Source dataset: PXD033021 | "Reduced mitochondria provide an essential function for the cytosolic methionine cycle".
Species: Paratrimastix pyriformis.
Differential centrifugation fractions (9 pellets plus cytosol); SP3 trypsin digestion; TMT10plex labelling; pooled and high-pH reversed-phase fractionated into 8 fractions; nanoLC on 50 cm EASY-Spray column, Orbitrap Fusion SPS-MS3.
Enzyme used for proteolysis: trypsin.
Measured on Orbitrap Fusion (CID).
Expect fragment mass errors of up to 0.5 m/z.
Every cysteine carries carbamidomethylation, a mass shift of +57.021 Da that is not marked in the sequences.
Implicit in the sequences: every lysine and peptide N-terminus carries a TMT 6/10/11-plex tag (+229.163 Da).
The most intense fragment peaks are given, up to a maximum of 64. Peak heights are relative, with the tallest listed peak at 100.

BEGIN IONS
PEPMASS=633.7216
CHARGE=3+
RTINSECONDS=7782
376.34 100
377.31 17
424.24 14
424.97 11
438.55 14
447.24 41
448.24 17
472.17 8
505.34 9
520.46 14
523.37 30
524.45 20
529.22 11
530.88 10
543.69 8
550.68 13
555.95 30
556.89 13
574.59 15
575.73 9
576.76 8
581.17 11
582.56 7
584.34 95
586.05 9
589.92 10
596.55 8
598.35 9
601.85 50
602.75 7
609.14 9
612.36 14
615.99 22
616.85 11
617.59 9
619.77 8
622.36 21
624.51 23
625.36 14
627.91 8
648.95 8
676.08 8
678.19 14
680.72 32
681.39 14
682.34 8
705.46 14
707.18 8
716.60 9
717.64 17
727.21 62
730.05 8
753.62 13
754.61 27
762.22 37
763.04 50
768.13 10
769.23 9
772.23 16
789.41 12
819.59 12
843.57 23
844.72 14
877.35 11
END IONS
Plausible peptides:
#1 LTGSLAAPVAGVWAK [good, 90%]
Mass error: +1.8 ppm | Bonds covered: 4 of 14 | Source protein: Nucleolar pre-ribosomal-associated protein 1 (PAPYR_2787, A0ABQ8UR54) | Organism: Paratrimastix pyriformis | Precursor neutral mass: 1898.143 Da | Order taken from the database: L1-A10, V12-W13
Assignments: y1 = 376.34, b11²⁺ = 584.34, b13²⁺ = 727.21, y2 = 447.24, b14²⁺ = 762.22, y2 M+1 = 448.24, y1 M+1 = 377.31, y5 = 789.41, p-H2O³⁺ = 627.91